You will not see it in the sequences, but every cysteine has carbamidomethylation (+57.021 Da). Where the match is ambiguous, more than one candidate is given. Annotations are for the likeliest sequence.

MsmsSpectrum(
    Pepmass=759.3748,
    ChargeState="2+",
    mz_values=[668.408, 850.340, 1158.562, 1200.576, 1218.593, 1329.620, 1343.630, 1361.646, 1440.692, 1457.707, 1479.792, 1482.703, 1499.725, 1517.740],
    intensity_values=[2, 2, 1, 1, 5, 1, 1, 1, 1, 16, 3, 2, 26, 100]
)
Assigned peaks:
m/z 1343.63: b12
m/z 668.41: y6-NH3
m/z 1329.62: y11-H2O
m/z 1517.74: p
Proposed sequence: LGEYGFQNALIVR with a calcium ion in place of two protons (+37.947 Da); the site is not settled (40%)
Precursor neutral mass: 1516.735 Da

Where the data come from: Organism: Homo sapiens. Sample details: strain: Jurkat T cells with Raji B cells; material: cell lysate; extract: Strep-Tactin affinity purification of PD-1 complexes. Protein cleavage by trypsin. What were the spectra measured on? Orbitrap Fusion Lumos. The software merged each recognised isotope cluster into one peak at charge 1.